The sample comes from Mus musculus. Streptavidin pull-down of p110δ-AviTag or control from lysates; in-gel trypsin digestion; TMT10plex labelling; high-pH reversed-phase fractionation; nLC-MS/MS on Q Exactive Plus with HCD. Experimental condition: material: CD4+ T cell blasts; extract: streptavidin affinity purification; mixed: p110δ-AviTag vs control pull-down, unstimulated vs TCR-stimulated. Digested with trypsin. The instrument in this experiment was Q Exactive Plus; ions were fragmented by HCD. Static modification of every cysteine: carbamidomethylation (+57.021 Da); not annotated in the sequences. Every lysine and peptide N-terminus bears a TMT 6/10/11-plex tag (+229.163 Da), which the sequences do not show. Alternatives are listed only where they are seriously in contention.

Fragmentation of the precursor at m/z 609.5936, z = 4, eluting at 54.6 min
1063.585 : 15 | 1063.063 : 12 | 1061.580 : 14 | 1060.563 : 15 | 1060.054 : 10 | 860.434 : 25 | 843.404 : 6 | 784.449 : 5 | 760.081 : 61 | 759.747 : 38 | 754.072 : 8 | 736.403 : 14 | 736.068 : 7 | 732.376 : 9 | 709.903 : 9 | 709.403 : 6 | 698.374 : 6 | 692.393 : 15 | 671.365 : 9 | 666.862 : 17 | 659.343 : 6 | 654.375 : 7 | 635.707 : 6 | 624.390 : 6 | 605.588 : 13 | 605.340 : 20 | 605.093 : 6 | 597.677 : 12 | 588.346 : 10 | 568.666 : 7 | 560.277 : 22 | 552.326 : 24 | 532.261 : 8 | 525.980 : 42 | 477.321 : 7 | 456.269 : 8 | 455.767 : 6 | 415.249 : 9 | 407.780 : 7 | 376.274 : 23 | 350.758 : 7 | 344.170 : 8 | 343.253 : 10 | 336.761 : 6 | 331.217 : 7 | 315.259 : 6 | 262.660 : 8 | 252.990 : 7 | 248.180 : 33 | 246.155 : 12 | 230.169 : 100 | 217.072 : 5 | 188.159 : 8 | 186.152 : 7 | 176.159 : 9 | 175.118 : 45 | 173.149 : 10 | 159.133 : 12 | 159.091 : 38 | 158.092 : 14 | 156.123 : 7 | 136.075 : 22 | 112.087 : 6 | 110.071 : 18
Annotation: 112.087 [R-NH3 immonium], 158.092 [y_1-NH3], 159.091 [W immonium], 175.118 [y_1], 230.169 [intact tag], 315.259 [a_1], 343.253 [b_1], 344.170 [y_2-NH3], 350.758 [b_2++], 407.780 [b_3++], 525.980 [b_8+++], 532.261 [y_4], 552.326 [b_6++], 568.666 [b_9+++], 597.677 [b_10+++], 605.093 [p-H2O++++], 605.340 [p-NH3++++], 605.588 [p-NH3++++ iso1], 654.375 [b_12+++], 666.862 [y_9++], 692.393 [b_13+++], 698.374 [y_14+++], 732.376 [y_6], 843.404 [y_7-NH3], 860.434 [y_7]
Likeliest peptide: LKNSSDKDQSLGNWR
Confidence in the match: 99%
Other candidates: none
Molecular formula: C97[13C]12H178N27[15N]3O32
Calculated mass: 2434.3537 Da
Backbone bonds with an ion: 11 of 14
From protein: Lamin-B2 (Lmnb2, P21619)
Organism: Mus musculus
Measured neutral mass: 2434.345 Da